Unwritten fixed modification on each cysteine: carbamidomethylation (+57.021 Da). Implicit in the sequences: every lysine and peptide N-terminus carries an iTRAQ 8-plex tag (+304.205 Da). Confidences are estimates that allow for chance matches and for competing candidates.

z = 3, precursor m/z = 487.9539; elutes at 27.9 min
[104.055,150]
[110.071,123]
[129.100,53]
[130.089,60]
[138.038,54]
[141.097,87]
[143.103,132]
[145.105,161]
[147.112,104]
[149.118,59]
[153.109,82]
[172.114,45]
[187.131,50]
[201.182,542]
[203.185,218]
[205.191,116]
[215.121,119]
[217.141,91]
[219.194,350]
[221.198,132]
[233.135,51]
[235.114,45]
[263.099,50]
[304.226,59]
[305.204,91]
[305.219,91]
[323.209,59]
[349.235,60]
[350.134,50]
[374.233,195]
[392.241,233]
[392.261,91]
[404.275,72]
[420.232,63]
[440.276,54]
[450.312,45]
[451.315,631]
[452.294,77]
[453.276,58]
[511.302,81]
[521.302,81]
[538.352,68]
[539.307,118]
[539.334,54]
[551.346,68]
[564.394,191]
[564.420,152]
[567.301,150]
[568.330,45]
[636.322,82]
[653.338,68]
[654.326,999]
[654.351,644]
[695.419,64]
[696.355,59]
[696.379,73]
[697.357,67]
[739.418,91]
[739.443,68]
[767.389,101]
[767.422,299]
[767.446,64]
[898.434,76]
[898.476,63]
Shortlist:
#1 SFDLMLK [98%]
Modifications: only the fixed ones
Formula: C53[13C]14H112N14[15N]2O17S
Matched intensity: 30%
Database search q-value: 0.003
Organism: Arachis hypogaea
Order not shown by the fragments: none
Fragment annotation:
451.315 y1
564.394 y2
392.241 b1
539.307 b2
654.351 b3
767.422 b4
898.476 b5
453.276 y5-H2O(2+)
521.302 b2-H2O
636.322 b3-H2O
104.055 immonium M

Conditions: Sample organism: Arachis hypogaea. Enzymatic digestion was performed using trypsin. Source instrument: TripleTOF 5600.